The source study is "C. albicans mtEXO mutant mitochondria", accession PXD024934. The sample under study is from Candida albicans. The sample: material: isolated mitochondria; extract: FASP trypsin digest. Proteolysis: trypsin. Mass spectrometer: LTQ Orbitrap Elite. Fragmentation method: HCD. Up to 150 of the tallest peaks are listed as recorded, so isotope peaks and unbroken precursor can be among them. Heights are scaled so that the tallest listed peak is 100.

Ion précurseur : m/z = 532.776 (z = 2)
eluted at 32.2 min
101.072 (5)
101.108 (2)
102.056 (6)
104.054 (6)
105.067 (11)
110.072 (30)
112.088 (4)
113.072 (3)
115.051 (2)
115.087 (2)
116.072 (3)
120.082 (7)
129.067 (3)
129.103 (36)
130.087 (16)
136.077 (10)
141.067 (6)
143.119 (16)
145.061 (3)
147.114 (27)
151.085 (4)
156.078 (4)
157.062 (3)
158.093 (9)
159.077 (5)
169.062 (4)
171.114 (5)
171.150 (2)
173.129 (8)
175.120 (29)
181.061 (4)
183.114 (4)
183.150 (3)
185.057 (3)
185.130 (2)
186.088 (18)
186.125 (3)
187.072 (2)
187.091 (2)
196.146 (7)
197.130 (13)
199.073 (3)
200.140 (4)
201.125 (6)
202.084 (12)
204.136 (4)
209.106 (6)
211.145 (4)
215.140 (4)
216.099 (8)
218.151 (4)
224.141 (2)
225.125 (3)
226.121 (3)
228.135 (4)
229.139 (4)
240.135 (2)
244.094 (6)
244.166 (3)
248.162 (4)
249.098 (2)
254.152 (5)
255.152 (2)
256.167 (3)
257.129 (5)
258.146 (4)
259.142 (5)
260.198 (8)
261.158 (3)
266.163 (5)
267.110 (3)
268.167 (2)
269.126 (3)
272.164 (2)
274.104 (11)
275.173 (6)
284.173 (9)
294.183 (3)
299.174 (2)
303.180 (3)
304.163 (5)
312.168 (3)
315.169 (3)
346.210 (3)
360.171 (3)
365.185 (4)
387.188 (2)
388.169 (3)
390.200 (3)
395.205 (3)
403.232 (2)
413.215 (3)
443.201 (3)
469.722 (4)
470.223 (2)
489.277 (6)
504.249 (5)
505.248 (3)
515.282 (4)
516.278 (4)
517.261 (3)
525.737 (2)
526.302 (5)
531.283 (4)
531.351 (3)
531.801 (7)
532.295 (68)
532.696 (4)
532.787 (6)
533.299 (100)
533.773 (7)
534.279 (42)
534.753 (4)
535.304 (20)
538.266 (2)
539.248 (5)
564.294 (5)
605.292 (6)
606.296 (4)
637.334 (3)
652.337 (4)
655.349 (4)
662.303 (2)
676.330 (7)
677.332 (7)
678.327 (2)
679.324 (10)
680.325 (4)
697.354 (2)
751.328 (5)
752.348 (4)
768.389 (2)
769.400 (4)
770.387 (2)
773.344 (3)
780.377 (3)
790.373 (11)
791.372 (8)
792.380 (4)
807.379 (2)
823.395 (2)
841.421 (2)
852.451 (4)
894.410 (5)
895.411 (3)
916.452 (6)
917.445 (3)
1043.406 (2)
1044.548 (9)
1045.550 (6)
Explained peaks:
Imm-Q: 101.07
Imm-K: 101.11
Imm-E: 102.06
Imm-H: 110.07
y1-H2O: 129.10
y1-NH3: 130.09
y1: 147.11
a2: 197.13
b2: 225.13
y2-H2O: 266.16
a3: 268.17
y2: 284.17
y3-H2O: 395.21
y3: 413.22
y4: 526.30
b5: 539.25
y5-H2O: 637.33
b6: 652.34
y5: 655.35
y7-NH3: 823.40
Match: [Gln->pyro-Glu]-QLANELEHK (prob. 0.99)
PTMs: cyclisation to pyroglutamate on the N-terminus
Elemental formula: C46H73N13O16
Calculated monoisotopic mass: 1063.5298 Da
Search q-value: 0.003
Source protein: Uncharacterized protein (CAALFM_C106840CA, A0A1D8PDY0)
Protein's organism: Candida albicans
Looks chimeric with: ASLNATAEER (2+), giving b2 159.08, y1 175.12, b3 272.16, y2 304.16, y5 605.29, y6 676.33, y7 790.37